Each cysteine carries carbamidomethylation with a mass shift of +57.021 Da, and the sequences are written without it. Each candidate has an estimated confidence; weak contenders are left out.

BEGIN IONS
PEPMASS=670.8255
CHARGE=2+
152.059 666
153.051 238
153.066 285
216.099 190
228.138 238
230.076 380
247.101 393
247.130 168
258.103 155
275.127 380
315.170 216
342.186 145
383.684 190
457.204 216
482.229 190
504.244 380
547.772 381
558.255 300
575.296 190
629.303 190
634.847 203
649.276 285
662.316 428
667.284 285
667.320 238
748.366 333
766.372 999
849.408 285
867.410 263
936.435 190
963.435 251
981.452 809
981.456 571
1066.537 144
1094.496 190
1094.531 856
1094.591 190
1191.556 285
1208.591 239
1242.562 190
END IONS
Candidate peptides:
#1 HHQTYVTNLNN (prob. 0.99)
PTMs: none | Formula: C57H85N19O19 | Theoretical neutral mass: 1339.6269 Da | Matched intensity: 65% | Protein: Superoxide dismutase [Fe] (sodB, P0AGD5) | Position in protein: 31-41 | Protein's organism: Escherichia coli | Measured neutral mass: 1339.636 Da | Peptide ends: one end was not made by the enzyme
Fragment assignments: 216.099 is internal TN, 230.076 is y2-NH3, 247.101 is y2, 247.130 is a2, 275.127 is b2, 383.684 is b6 2+, 457.204 is y4-NH3, 482.229 is b8-H2O 2+, 547.772 is b9 2+, 558.255 is y5-NH3, 649.276 is b5-H2O, 662.316 is parent-NH3 2+, 667.284 is b5, 748.366 is b6-H2O, 766.372 is b6, 849.408 is b7-H2O, 867.410 is b7, 963.435 is b8-H2O, 981.452 is b8, 1066.537 is y9, 1094.531 is b9, 1191.556 is b10-NH3, 1208.591 is b10

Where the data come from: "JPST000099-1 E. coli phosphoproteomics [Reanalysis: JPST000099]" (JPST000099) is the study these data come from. The specimen is from Escherichia coli. Sample details: extract: phosphopeptide enrichment. Protease: trypsin. Spectra were acquired on TripleTOF 5600.